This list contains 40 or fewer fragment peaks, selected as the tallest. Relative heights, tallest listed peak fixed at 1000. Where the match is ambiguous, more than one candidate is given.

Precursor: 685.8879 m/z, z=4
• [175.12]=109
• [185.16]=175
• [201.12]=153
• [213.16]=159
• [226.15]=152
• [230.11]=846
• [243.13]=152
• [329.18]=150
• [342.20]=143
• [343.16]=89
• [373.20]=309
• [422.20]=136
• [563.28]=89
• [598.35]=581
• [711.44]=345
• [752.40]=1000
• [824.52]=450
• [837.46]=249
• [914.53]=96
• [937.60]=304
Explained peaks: 373.20 y3 | 598.35 y5 | 711.44 y6 | 824.52 y7 | 937.60 y8 | 230.11 b2 | 329.18 b3 | 185.16 int VL-CO | 213.16 int VL | 226.15 int PK | 243.13 int LE | 342.20 int VLE
Call: TQVLELPFKGDDITM[+15.9949]VLILPKPEK
Confidence in the match: tentative
Alternative assignments: TQVLELP[+15.9949]FKGDDITMVLILPKPEK, doubtful
Same sequence; the site is what is uncertain.
From protein: Antithrombin-III (SERPINC1, P01008) | Measured neutral mass: 2739.522 Da

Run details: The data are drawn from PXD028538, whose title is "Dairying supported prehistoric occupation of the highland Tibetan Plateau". The sample derives from Homo sapiens. Sample conditions: extract: SP3 protein extraction, tryptic peptides. Cleavage enzyme: trypsin. Instrument: Q Exactive.